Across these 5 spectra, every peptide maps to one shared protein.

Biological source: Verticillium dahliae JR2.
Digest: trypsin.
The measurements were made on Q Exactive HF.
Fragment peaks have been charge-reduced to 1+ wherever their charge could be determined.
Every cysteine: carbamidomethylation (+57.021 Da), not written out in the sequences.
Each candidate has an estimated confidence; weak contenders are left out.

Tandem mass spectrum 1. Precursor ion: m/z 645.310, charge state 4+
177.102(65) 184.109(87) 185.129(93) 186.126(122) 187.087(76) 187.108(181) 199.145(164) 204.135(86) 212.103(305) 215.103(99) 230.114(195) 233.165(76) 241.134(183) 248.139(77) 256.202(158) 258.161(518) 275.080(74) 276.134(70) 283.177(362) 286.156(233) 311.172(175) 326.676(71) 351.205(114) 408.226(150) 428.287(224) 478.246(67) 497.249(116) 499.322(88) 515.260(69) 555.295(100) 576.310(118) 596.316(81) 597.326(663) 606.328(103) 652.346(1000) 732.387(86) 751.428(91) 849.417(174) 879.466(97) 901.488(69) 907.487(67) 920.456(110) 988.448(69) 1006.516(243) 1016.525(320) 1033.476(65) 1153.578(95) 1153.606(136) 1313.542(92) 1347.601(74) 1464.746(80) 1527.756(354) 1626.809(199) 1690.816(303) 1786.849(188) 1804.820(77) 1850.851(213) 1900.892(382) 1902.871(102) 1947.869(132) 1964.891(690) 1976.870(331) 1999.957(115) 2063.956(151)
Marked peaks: 351.205 -> y3; 408.226 -> y4; 555.295 -> y5; 652.346 -> y6; 326.676 -> y6 2+; 879.466 -> y8; 1016.525 -> y9; 1153.578 -> y10; 1527.756 -> y13; 1690.816 -> y14; 1850.851 -> y15; 1964.891 -> y16; 2063.956 -> y17; 230.114 -> b3; 515.260 -> b5; 1626.809 -> y14-CH4SO; 1786.849 -> y15-CH4SO; 1900.892 -> y16-CH4SO; 1947.869 -> y16-NH3; 1999.957 -> y17-CH4SO; 212.103 -> b3-H2O; 311.172 -> b4-H2O; 497.249 -> b5-H2O; 596.316 -> b6-H2O; 258.161 -> internal-VW-CO; 275.080 -> internal-NC; 286.156 -> internal-VW
Possible peptides:
1. AGTVWVNCYNM(ox)LHHQVPFGGFK | very strong

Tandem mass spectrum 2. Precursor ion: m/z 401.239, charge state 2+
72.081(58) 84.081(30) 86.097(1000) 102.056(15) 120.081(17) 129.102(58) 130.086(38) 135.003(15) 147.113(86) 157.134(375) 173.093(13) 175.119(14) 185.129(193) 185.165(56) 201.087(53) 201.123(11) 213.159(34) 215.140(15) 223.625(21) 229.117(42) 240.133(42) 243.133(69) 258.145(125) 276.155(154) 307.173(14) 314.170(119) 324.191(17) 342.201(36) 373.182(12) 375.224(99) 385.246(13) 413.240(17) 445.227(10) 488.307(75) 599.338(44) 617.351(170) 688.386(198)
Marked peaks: 147.113 -> y1; 276.155 -> y2; 375.224 -> y3; 488.307 -> y4; 617.351 -> y5; 688.386 -> y6; 185.129 -> b2; 314.170 -> b3; 129.102 -> y1-H2O; 130.086 -> y1-NH3; 258.145 -> y2-H2O; 599.338 -> y5-H2O; 157.134 -> a2; 173.093 -> internal-AE-CO; 185.165 -> internal-LV-CO; 201.087 -> internal-AE; 201.123 -> internal-VE-CO; 213.159 -> internal-LV; 215.140 -> internal-EL-CO; 229.117 -> internal-VE; 243.133 -> internal-EL; 324.191 -> internal-ELV-H2O; 342.201 -> internal-ELV; 413.240 -> internal-AELV; 72.081 -> immonium V; 84.081 -> immonium K-NH3; 86.097 -> immonium L/I; 102.056 -> immonium E
Possible peptides:
1. LAELVEK | very strong

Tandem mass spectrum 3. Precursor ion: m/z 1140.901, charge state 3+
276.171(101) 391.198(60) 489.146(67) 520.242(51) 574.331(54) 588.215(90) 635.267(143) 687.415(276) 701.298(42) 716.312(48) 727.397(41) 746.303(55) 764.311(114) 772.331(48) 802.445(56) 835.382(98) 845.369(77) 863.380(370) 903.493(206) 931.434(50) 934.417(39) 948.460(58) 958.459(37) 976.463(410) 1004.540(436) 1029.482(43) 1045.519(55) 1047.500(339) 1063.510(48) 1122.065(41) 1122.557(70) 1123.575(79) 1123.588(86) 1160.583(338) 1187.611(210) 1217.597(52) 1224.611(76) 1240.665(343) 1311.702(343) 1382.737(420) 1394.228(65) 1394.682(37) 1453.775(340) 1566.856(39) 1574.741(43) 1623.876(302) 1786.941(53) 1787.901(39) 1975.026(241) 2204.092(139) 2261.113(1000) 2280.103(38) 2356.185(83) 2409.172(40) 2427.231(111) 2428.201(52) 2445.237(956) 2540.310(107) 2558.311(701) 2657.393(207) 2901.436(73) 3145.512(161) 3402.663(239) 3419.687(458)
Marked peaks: 574.331 -> y5; 687.415 -> y6; 802.445 -> y7; 903.493 -> y8; 1004.540 -> y9; 1240.665 -> y11; 1311.702 -> y12; 1382.737 -> y13; 1453.775 -> y14; 727.397 -> y14 2+; 1566.856 -> y15; 1623.876 -> y16; 1786.941 -> y17; 1975.026 -> y19; 1045.519 -> y20 2+; 2204.092 -> y21; 2261.113 -> y22; 1187.611 -> y23 2+; 2445.237 -> y24; 2558.311 -> y25; 2657.393 -> y26; 2901.436 -> y28; 3145.512 -> y30; 276.171 -> b2; 391.198 -> b3; 520.242 -> b4; 635.267 -> b5; 764.311 -> b6; 863.380 -> b7; 976.463 -> b8; 1047.500 -> b9; 1160.583 -> b10; 1217.597 -> b11; 2280.103 -> b22; 1123.588 -> y10-H2O; 1122.065 -> y22-H2O 2+; 1122.557 -> y22-NH3 2+; 2356.185 -> y23-H2O; 2427.231 -> y24-H2O; 2428.201 -> y24-NH3; 2540.310 -> y25-H2O; 746.303 -> b6-H2O; 845.369 -> b7-H2O; 958.459 -> b8-H2O; 1029.482 -> b9-H2O; 835.382 -> a7; 489.146 -> internal-DEDE
Possible peptides:
1. FKDEDEVIALGNDSTYGLAAAVHTTDLNTAIR | very strong

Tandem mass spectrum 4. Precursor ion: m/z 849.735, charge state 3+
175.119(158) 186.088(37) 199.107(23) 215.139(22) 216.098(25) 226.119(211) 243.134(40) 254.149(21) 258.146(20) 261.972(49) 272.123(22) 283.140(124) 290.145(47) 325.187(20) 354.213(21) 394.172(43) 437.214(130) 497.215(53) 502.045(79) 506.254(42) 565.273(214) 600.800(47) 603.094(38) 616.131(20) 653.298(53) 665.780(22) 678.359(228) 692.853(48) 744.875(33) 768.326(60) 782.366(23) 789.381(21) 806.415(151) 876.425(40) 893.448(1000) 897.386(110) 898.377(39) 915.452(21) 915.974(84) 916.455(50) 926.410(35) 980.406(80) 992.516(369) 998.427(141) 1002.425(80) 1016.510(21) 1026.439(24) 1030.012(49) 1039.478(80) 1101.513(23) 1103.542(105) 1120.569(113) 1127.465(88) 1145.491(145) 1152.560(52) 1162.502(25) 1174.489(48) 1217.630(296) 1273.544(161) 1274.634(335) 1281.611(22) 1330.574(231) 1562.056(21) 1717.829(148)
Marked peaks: 175.119 -> y1; 290.145 -> y2; 437.214 -> y3; 565.273 -> y4; 283.140 -> y4 2+; 678.359 -> y5; 806.415 -> y6; 893.448 -> y7; 992.516 -> y8; 1120.569 -> y9; 1217.630 -> y10; 1274.634 -> y11; 272.123 -> b3; 653.298 -> b6; 768.326 -> b7; 897.386 -> b8; 998.427 -> b9; 1145.491 -> b10; 1273.544 -> b11; 1330.574 -> b12; 665.780 -> b12 2+; 789.381 -> y6-NH3; 876.425 -> y7-NH3; 1103.542 -> y9-NH3; 600.800 -> y10-NH3 2+; 692.853 -> y12-H2O 2+; 980.406 -> b9-H2O; 1127.465 -> b10-H2O; 926.410 -> b17-H2O 2+; 186.088 -> internal-QG; 216.098 -> internal-SQ; 226.119 -> internal-PQ; 325.187 -> internal-PQV; 497.215 -> internal-DPFH
Possible peptides:
1. VGDPFHDETFQGPQVSQLQFDR | very strong

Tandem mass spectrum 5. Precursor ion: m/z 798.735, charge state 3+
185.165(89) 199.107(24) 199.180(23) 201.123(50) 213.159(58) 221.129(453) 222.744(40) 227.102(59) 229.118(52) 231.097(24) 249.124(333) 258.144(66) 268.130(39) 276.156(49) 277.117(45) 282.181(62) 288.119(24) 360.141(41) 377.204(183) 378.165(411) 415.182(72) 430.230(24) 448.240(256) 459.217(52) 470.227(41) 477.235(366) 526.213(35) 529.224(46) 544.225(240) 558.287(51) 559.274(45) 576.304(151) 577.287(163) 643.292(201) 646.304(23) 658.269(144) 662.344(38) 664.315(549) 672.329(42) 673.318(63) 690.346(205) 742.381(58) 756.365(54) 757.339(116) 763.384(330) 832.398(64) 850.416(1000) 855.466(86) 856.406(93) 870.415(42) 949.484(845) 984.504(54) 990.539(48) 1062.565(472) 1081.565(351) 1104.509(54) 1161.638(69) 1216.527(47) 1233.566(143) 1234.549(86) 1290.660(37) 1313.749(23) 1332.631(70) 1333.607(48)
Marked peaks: 276.156 -> y2; 377.204 -> y3; 448.240 -> y4; 577.287 -> y5; 664.315 -> y6; 763.384 -> y7; 850.416 -> y8; 949.484 -> y9; 1062.565 -> y10; 1161.638 -> y11; 249.124 -> b2; 378.165 -> b3; 477.235 -> b4; 576.304 -> b5; 690.346 -> b6; 1233.566 -> b11; 1332.631 -> b12; 258.144 -> y2-H2O; 430.230 -> y4-H2O; 559.274 -> y5-H2O; 646.304 -> y6-H2O; 832.398 -> y8-H2O; 672.329 -> b6-H2O; 673.318 -> b6-NH3; 1216.527 -> b11-NH3; 221.129 -> a2; 185.165 -> internal-VI-CO; 201.123 -> internal-EV-CO; 213.159 -> internal-VI; 229.118 -> internal-EV; 231.097 -> internal-TE; 277.117 -> internal-FE; 288.119 -> internal-SEA; 360.141 -> internal-TEE; 415.182 -> internal-PSTE; 544.225 -> internal-PSTEE; 643.292 -> internal-PSTEEV
Possible peptides:
1. TFEVVNPSTEEVIVSVSEATEK | very strong

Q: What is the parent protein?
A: Aldehyde dehydrogenase (BJF96_g7982, A0A2J8BVM0).

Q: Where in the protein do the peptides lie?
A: TFEVVNPSTEEVIVSVSEATEK (35-56), LAELVEK (88-94), VGDPFHDETFQGPQVSQLQFDR (327-348), FKDEDEVIALGNDSTYGLAAAVHTTDLNTAIR (406-437), AGTVWVNCYNMLHHQVPFGGFK (444-465).

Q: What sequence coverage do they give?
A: Together they cover 105 out of 496 residues (21%).